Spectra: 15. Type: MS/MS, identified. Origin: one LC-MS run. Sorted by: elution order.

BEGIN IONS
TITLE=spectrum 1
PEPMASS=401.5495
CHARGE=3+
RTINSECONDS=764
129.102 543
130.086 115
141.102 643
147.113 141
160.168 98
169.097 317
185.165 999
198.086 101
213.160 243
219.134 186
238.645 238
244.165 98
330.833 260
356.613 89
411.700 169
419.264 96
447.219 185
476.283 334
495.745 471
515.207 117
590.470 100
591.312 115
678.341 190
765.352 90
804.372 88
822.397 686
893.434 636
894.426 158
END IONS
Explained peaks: 147.113 (y1 +K), 419.264 (y4 +GSK), 476.283 (y5 +G), 238.645 (y5++), 591.312 (y6 +D), 678.341 (y7 +S), 822.397 (y9 +GS), 411.700 (y9++), 893.434 (y10 +A), 447.219 (y10++), 495.745 (y11++ +P), 330.833 (y11+++), 213.160 (b2 +VI), 129.102 (y1-H2O), 130.086 (y1-NH3), 185.165 (a2), 141.102 (PA-CO internal), 169.097 (PA internal), 515.207 (PAGSSD internal)
Peptide: VIPAGSSDGGSKK (0.99)

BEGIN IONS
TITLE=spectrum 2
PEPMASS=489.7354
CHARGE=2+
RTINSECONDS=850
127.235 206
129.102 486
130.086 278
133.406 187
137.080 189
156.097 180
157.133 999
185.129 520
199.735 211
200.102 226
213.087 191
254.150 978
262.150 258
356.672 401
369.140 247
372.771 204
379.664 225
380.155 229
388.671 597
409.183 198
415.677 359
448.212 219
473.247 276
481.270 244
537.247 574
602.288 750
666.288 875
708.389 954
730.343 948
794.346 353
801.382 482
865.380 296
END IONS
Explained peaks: 262.150 (y2 +SR), 409.183 (y3 +M(ox)), 537.247 (y4 +Q), 666.288 (y5 +E), 794.346 (y6 +Q), 865.380 (y7 +A), 185.129 (b2 +LA), 473.247 (y4-CH4SO), 602.288 (y5-CH4SO), 730.343 (y6-CH4SO), 388.671 (y6-H2O++), 801.382 (y7-CH4SO), 157.133 (a2)
Peptide: LAQEQM(ox)SR (0.99)

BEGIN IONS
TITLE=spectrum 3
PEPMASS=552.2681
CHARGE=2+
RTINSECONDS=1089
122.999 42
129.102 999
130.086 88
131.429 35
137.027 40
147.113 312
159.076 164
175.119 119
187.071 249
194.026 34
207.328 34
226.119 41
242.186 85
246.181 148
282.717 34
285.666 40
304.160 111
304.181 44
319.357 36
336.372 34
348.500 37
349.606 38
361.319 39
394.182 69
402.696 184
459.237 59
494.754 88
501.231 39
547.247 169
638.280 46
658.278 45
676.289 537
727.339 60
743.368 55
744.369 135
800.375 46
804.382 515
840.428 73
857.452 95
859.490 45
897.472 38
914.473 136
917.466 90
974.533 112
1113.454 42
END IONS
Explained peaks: 175.119 (y1 +R), 304.160 (y2 +E), 547.247 (y4 +NE), 676.289 (y5 +E), 804.382 (y6 +K), 402.696 (y6++), 917.466 (y7 +L), 459.237 (y7++), 494.754 (y8++ +A), 187.071 (b2 +DA), 800.375 (b7), 658.278 (y5-H2O), 394.182 (y6-NH3++), 159.076 (a2), 242.186 (LK internal), 501.231 (KENE internal)
Peptide: DALKENEER (0.99)

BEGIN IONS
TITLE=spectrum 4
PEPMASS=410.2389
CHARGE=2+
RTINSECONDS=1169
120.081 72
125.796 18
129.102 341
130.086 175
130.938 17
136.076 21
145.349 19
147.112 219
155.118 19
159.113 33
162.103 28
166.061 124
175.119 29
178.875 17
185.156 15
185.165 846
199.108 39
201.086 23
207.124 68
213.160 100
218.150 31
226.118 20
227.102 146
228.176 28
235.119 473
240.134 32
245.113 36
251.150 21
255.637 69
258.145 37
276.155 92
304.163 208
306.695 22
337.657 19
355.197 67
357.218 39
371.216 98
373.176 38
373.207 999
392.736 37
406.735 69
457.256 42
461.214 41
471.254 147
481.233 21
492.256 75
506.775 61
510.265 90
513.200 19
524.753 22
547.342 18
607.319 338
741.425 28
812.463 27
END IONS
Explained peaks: 147.112 (y1 +K), 276.155 (y2 +E), 373.207 (y3 +P), 510.265 (y4 +H), 255.637 (y4++), 607.319 (y5 +P), 304.163 (y5++), 213.160 (b2 +VI), 129.102 (y1-H2O), 130.086 (y1-NH3), 258.145 (y2-H2O), 355.197 (y3-H2O), 492.256 (y4-H2O), 185.165 (a2), 199.108 (PE-CO internal), 207.124 (PH-CO internal), 227.102 (PE internal), 235.119 (PH internal), 461.214 (PHPE internal)
Peptide: VIPHPEK (0.95)

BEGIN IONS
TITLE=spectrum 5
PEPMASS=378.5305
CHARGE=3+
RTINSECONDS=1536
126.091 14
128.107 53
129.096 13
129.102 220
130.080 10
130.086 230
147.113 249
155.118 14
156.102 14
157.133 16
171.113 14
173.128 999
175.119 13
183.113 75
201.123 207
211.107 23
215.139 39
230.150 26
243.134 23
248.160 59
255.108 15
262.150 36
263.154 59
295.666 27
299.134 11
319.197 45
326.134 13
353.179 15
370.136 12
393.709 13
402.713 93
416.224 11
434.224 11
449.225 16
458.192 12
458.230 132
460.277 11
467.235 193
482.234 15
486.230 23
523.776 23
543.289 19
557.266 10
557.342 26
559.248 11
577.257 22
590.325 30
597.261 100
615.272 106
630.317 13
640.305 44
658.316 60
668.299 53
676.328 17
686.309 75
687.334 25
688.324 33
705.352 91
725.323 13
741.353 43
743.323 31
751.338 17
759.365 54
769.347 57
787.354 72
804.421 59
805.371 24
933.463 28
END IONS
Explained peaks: 147.113 (y1 +K), 248.160 (y2 +T), 319.197 (y3 +A), 434.224 (y4 +D), 590.325 (y5 +R), 295.666 (y5++), 705.352 (y6 +D), 353.179 (y6++), 804.421 (y7 +V), 402.713 (y7++), 933.463 (y8 +E), 467.235 (y8++), 523.776 (y9++ +L), 201.123 (b2 +SL), 129.102 (y1-H2O), 130.086 (y1-NH3), 230.150 (y2-H2O), 688.324 (y6-NH3), 393.709 (y7-H2O++), 458.230 (y8-H2O++), 183.113 (b2-H2O), 173.128 (a2), 215.139 (LE-CO internal), 243.134 (LE internal), 486.230 (VDRD internal)
Peptide: SLEVDRDATK (0.99)

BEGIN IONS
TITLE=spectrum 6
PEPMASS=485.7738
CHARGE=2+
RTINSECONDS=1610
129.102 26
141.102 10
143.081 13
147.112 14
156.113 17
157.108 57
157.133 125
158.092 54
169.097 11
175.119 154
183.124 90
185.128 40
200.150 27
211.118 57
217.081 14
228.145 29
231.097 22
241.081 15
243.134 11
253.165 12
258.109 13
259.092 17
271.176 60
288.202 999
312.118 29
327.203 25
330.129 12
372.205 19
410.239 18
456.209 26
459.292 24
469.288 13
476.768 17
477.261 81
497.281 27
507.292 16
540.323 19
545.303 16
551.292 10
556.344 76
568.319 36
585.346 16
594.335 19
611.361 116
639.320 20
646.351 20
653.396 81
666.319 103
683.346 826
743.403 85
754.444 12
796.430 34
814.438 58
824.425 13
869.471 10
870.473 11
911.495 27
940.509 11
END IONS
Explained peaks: 175.119 (y1 +R), 288.202 (y2 +L), 545.303 (y5 +AAD), 646.351 (y6 +T), 743.403 (y7 +P), 372.205 (y7++), 814.438 (y8 +A), 228.145 (b2 +RA), 497.281 (b5 +PTA), 568.319 (b6 +A), 683.346 (b7 +D), 796.430 (b8 +L), 157.108 (y1-H2O), 158.092 (y1-NH3), 271.176 (y2-NH3), 211.118 (b2-NH3), 551.292 (b6-NH3), 666.319 (b7-NH3), 200.150 (a2), 469.288 (a5), 540.323 (a6), 476.768 (p-H2O++), 477.261 (p-NH3++), 141.102 (AP-CO internal), 143.081 (AA internal), 169.097 (AP internal), 258.109 (AAD internal), 456.209 (PTAAD internal)
Peptide: RAPTAADLR (0.99)

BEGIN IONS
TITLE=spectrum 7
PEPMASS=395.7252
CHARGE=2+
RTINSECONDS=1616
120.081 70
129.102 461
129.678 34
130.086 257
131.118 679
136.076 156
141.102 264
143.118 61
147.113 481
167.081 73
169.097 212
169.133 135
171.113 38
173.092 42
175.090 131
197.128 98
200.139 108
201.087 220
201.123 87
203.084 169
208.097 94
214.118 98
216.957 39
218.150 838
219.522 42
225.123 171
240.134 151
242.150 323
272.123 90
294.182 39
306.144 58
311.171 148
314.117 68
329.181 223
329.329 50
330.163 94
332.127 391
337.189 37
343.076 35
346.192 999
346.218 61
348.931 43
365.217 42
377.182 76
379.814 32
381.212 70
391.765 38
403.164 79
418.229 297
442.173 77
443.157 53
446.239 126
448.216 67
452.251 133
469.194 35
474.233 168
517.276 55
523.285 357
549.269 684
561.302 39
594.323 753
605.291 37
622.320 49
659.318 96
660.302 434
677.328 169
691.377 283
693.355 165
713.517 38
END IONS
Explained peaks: 147.113 (y1 +K), 218.150 (y2 +A), 381.212 (y3 +Y), 452.251 (y4 +A), 523.285 (y5 +A), 594.323 (y6 +A), 691.377 (y7 +P), 346.192 (y7++), 197.128 (b2 +VP), 129.102 (y1-H2O), 130.086 (y1-NH3), 200.139 (y2-H2O), 201.123 (y2-NH3), 169.133 (a2), 214.118 (AAA internal), 240.134 (PAA internal), 306.144 (AAY internal), 311.171 (PAAA internal), 377.182 (AAAY internal), 474.233 (PAAAY internal), 136.076 (Imm-Y)
Peptide: VPAAAYAK (0.99)

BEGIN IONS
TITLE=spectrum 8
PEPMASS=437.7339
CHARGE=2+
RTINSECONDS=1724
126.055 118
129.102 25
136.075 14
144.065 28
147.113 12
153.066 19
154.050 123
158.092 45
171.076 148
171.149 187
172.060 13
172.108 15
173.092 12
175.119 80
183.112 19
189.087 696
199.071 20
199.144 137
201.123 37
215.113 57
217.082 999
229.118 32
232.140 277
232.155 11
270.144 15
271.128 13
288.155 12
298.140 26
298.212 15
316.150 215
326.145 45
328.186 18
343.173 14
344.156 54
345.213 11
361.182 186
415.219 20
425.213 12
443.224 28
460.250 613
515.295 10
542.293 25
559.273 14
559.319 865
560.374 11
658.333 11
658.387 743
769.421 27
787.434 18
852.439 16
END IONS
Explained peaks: 175.119 (y1 +R), 232.140 (y2 +G), 361.182 (y3 +E), 460.250 (y4 +V), 559.319 (y5 +V), 658.387 (y6 +V), 787.434 (y7 +E), 217.082 (b2 +SE), 316.150 (b3 +V), 415.219 (b4 +V), 158.092 (y1-NH3), 215.113 (y2-NH3), 343.173 (y3-H2O), 344.156 (y3-NH3), 443.224 (y4-NH3), 542.293 (y5-NH3), 769.421 (y7-H2O), 199.071 (b2-H2O), 298.140 (b3-H2O), 189.087 (a2), 288.155 (a3), 171.149 (VV-CO internal), 199.144 (VV internal), 201.123 (EV-CO internal), 229.118 (EV internal), 298.212 (VVV internal), 328.186 (EVV internal)
Peptide: SEVVVEGR (0.99)

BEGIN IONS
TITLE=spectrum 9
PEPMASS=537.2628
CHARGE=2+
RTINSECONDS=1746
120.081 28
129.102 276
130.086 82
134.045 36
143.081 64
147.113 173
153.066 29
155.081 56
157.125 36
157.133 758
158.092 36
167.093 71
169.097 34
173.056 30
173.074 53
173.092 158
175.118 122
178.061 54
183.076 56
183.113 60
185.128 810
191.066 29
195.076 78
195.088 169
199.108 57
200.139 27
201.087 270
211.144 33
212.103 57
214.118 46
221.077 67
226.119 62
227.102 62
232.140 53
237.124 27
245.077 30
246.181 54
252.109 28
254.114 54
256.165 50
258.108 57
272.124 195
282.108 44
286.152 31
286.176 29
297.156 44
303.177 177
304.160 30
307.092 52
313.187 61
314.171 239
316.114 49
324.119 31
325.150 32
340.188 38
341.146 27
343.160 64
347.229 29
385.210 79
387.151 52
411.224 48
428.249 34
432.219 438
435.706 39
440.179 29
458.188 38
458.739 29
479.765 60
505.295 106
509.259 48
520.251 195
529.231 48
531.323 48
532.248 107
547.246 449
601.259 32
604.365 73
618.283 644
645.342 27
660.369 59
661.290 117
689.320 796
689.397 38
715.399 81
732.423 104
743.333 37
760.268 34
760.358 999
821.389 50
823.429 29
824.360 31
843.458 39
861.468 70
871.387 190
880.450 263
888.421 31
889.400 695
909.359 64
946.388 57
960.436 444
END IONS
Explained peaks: 175.118 (y1 +R), 232.140 (y2 +G), 303.177 (y3 +A), 432.219 (y4 +E), 547.246 (y5 +D), 618.283 (y6 +A), 689.320 (y7 +A), 760.358 (y8 +A), 889.400 (y9 +E), 960.436 (y10 +A), 185.128 (b2 +LA), 314.171 (b3 +E), 385.210 (b4 +A), 158.092 (y1-NH3), 286.152 (y3-NH3), 529.231 (y5-H2O), 601.259 (y6-NH3), 743.333 (y8-NH3), 871.387 (y9-H2O), 157.133 (a2), 286.176 (a3), 143.081 (AA internal), 173.092 (AE-CO internal), 183.076 (AE-H2O internal), 201.087 (AE internal), 214.118 (AAA internal), 245.077 (DE internal), 254.114 (AEA-H2O internal), 258.108 (AAD internal), 272.124 (AEA internal), 316.114 (ADE internal), 343.160 (AEAA internal), 387.151 (AADE internal)
Peptide: LAEAAADEAGR (0.99)
Probably mixed in: NPEQVSATVK, charge 2, m/z 536.78; its peaks: 147.113 (y1), 212.103 (b2), 246.181 (y2), 341.146 (b3), 347.229 (y3), 505.295 (y5), 604.365 (y6), 732.423 (y7), 861.468 (y8)

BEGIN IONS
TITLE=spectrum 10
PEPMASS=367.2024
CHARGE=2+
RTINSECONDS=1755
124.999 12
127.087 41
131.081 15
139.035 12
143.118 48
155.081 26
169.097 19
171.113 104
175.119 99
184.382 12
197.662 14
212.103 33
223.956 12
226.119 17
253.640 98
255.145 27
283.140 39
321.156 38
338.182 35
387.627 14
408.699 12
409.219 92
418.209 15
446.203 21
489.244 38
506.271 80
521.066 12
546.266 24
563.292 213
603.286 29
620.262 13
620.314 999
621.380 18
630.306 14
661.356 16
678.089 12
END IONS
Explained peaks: 175.119 (y1 +R), 338.182 (y2 +Y), 409.219 (y3 +A), 506.271 (y4 +P), 253.640 (y4++), 563.292 (y5 +G), 620.314 (y6 +G), 171.113 (b2 +IG), 321.156 (y2-NH3), 489.244 (y4-NH3), 546.266 (y5-NH3), 603.286 (y6-NH3), 143.118 (a2), 127.087 (GP-CO internal), 155.081 (GP internal), 169.097 (PA internal), 212.103 (GGP internal), 226.119 (GPA internal), 283.140 (GGPA internal)
Peptide: IGGPAYR (0.99)

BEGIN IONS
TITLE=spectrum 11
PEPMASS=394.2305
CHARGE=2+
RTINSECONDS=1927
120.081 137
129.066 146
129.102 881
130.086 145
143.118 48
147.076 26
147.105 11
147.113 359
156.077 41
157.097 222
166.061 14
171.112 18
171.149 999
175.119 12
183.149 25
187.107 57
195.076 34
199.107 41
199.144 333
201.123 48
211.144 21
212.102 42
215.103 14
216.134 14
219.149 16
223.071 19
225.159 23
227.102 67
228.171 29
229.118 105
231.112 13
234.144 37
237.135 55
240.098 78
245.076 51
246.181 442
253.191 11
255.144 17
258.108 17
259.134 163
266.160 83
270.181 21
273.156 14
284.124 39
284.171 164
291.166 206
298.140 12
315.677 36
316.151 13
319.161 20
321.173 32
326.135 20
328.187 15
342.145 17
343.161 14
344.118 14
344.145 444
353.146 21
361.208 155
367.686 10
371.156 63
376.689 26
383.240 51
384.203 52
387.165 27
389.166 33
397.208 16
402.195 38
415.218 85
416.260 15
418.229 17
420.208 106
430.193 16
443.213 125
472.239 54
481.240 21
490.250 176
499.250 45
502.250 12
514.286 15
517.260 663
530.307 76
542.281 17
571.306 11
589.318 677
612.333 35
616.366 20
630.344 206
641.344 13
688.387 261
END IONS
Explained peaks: 147.113 (y1 +K), 246.181 (y2 +V), 361.208 (y3 +D), 490.250 (y4 +E), 589.318 (y5 +V), 688.387 (y6 +V), 199.144 (b2 +VV), 542.281 (b5 +VED), 641.344 (b6 +V), 129.102 (y1-H2O), 130.086 (y1-NH3), 228.171 (y2-H2O), 472.239 (y4-H2O), 571.306 (y5-H2O), 171.149 (a2), 514.286 (a5), 326.135 (VED-H2O internal), 328.187 (VVE internal), 344.145 (VED internal), 443.213 (VVED internal)
Peptide: VVVEDVK (0.99)

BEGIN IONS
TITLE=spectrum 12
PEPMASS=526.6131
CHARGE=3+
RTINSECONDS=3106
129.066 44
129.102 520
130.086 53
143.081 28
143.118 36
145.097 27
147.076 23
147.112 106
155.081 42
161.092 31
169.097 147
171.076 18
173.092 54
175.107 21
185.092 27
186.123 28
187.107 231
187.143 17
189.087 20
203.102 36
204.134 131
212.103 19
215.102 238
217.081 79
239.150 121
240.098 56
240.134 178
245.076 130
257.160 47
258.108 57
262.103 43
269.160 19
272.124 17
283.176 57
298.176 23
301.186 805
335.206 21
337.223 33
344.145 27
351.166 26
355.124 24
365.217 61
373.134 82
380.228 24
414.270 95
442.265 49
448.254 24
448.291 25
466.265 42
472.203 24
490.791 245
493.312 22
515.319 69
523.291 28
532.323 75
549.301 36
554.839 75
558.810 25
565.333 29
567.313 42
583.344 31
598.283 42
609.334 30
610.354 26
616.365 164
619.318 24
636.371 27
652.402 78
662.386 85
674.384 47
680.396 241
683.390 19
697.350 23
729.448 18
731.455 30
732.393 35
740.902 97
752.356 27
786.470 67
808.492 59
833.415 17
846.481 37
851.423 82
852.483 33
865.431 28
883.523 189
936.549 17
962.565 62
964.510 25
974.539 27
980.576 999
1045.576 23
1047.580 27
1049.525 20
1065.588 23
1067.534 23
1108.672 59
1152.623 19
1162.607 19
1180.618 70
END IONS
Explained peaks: 532.323 (y4), 731.455 (y6 +AK), 846.481 (y7 +D), 974.539 (y8 +Q), 1045.576 (y9 +A), 523.291 (y9++), 558.810 (y10++ +A), 609.334 (y11++ +T), 189.087 (b2 +ST), 171.076 (b2-H2O), 272.124 (b3-H2O), 161.092 (a2)
Peptide: STTATAAQDAKPFLR (0.90)
Probably mixed in: VDEQKPPGITTLPGK, charge 3, m/z 527.29; its peaks: 147.112 (y1), 204.134 (y2), 215.102 (b2), 301.186 (y3), 344.145 (b3), 414.270 (y4), 472.203 (b4), 515.319 (y5), 616.365 (y6), 697.350 (b6), 729.448 (y7), 786.470 (y8), 851.423 (b8), 883.523 (y9), 964.510 (b9), 980.576 (y10), 1108.672 (y11)

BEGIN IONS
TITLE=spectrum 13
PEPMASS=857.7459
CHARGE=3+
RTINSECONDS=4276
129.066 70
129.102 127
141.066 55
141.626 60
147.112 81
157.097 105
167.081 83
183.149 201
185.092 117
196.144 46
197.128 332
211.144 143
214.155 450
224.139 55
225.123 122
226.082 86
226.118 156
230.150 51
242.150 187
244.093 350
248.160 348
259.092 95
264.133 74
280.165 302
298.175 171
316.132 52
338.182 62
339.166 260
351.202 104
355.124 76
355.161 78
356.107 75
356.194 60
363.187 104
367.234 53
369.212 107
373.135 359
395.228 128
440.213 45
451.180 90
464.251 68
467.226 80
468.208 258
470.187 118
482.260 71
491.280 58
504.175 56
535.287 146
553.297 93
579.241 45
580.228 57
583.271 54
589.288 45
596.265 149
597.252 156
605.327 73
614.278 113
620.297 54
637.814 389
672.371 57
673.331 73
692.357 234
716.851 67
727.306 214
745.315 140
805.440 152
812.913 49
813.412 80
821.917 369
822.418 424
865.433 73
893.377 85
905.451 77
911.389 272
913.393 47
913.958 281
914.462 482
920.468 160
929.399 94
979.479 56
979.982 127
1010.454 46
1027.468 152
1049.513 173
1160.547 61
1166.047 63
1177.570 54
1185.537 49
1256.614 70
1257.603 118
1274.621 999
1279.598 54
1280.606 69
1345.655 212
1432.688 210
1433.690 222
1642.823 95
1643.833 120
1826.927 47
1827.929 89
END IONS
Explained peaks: 147.112 (y1 +K), 248.160 (y2 +T), 363.187 (y3 +D), 491.280 (y4 +K), 605.327 (y5 +N), 692.357 (y6 +S), 805.440 (y7 +I), 920.468 (y8 +D), 1049.513 (y9 +E), 1177.570 (y10 +Q), 589.288 (y10++), 1274.621 (y11 +P), 637.814 (y11++), 1345.655 (y12 +A), 673.331 (y12++), 1432.688 (y13 +S), 716.851 (y13++), 1642.823 (y15 +PL), 821.917 (y15++), 865.433 (y16++ +S), 1826.927 (y17 +P), 913.958 (y17++), 979.479 (y18++ +M), 242.150 (b2 +QL), 356.194 (b3 +N), 614.278 (b5 +EE), 745.315 (b6 +M), 929.399 (b8 +PS), 129.102 (y1-H2O), 230.150 (y2-H2O), 1160.547 (y10-NH3), 1256.614 (y11-H2O), 1257.603 (y11-NH3), 812.913 (y15-H2O++), 905.451 (y17-NH3++), 224.139 (b2-H2O), 225.123 (b2-NH3), 338.182 (b3-H2O), 339.166 (b3-NH3), 467.226 (b4-H2O), 468.208 (b4-NH3), 596.265 (b5-H2O), 597.252 (b5-NH3), 727.306 (b6-H2O), 911.389 (b8-H2O), 1279.598 (b12-H2O), 214.155 (a2), 157.097 (PS-CO internal), 167.081 (PS-H2O internal), 183.149 (PL-CO internal), 185.092 (PS internal), 211.144 (PL internal), 226.082 (NE-H2O internal), 226.118 (PQ internal), 244.093 (NE internal), 259.092 (EE internal), 280.165 (SPL-H2O internal), 298.175 (SPL internal), 316.132 (MPS internal), 355.124 (NEE-H2O internal), 355.161 (PQE internal), 369.212 (PLSA internal), 373.135 (NEE internal), 395.228 (PSPL internal), 470.187 (PQED internal), 482.260 (PSPLS internal), 504.175 (NEEM internal), 553.297 (PSPLSA internal), 583.271 (PQEDI internal), 813.412 (y15-H2O++ M+1), 822.418 (y15++ M+1), 914.462 (y17++ M+1), 979.982 (y18++ M+1), 1280.606 (b12-H2O M+1), 1433.690 (y13 M+1), 1643.833 (y15 M+1), 1827.929 (y17 M+1)
Peptide: QLNEEMPSPLSAPQEDISNKDTK (0.99)

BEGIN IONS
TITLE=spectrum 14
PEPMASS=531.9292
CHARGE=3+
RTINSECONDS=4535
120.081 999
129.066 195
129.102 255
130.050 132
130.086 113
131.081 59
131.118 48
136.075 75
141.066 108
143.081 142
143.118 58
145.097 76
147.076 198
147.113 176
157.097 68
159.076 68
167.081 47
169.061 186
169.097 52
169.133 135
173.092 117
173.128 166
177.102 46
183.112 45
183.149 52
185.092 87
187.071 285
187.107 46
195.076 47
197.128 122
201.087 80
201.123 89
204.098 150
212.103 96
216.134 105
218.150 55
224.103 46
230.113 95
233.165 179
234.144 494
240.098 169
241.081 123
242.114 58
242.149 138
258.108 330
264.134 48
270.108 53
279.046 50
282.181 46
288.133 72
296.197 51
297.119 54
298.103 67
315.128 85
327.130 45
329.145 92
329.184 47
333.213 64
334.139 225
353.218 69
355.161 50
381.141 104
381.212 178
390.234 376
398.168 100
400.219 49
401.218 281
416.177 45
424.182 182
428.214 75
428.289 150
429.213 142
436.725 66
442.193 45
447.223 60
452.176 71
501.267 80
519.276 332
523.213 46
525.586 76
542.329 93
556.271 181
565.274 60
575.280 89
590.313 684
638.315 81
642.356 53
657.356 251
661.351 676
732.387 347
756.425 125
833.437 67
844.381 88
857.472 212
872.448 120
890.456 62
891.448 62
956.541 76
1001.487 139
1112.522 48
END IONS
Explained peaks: 147.113 (y1 +K), 234.144 (y2 +S), 333.213 (y3 +V), 390.234 (y4 +G), 519.276 (y5 +E), 590.313 (y6 +A), 661.351 (y7 +A), 732.387 (y8 +A), 833.437 (y9 +T), 890.456 (y10 +G), 187.071 (b2 +EG), 334.139 (b3 +F), 447.223 (b4 +I), 575.280 (b5 +Q), 129.102 (y1-H2O), 130.086 (y1-NH3), 216.134 (y2-H2O), 187.107 (y4-NH3++), 501.267 (y5-H2O), 872.448 (y10-H2O), 436.725 (y10-H2O++), 1001.487 (y11-H2O), 565.274 (y12-H2O++), 169.061 (b2-H2O), 429.213 (b4-H2O), 844.381 (b8-H2O), 159.076 (a2), 143.081 (AA internal), 145.097 (TA-CO internal), 157.097 (GV internal), 173.092 (TA internal), 201.087 (AE internal), 212.103 (GTA-H2O internal), 230.113 (GTA internal), 240.098 (QE-H2O internal), 242.149 (IQ internal), 258.108 (QE internal), 297.119 (QEG-H2O internal), 315.128 (QEG internal), 329.145 (AAEG internal), 416.177 (QEGT internal), 428.214 (IQEG internal), 120.081 (Imm-F)
Peptide: EGFIQEGTAAAEGVSK (0.99)

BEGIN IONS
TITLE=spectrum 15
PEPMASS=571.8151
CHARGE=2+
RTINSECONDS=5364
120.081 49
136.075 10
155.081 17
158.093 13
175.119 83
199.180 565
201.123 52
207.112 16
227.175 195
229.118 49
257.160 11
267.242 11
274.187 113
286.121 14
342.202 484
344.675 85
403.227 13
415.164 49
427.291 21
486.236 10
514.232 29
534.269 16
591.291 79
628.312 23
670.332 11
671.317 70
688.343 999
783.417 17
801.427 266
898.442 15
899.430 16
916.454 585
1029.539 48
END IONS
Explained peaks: 175.119 (y1 +R), 274.187 (y2 +V), 403.227 (y3 +E), 534.269 (y4 +M), 591.291 (y5 +G), 688.343 (y6 +P), 344.675 (y6++), 801.427 (y7 +L), 916.454 (y8 +D), 1029.539 (y9 +I), 227.175 (b2 +LI), 342.202 (b3 +D), 158.093 (y1-NH3), 257.160 (y2-NH3), 670.332 (y6-H2O), 671.317 (y6-NH3), 783.417 (y7-H2O), 898.442 (y8-H2O), 899.430 (y8-NH3), 199.180 (a2), 155.081 (PG internal), 201.123 (ID-CO internal), 229.118 (ID internal), 286.121 (PGM internal), 415.164 (PGME internal), 514.232 (PGMEV internal)
Peptide: LIDLPGMEVR (0.99)

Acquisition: Sample: Marchantia polymorpha. Digestion enzyme: trypsin. The peptide ions were fragmented by HCD; the mass spectrometer was Orbitrap Exploris 480.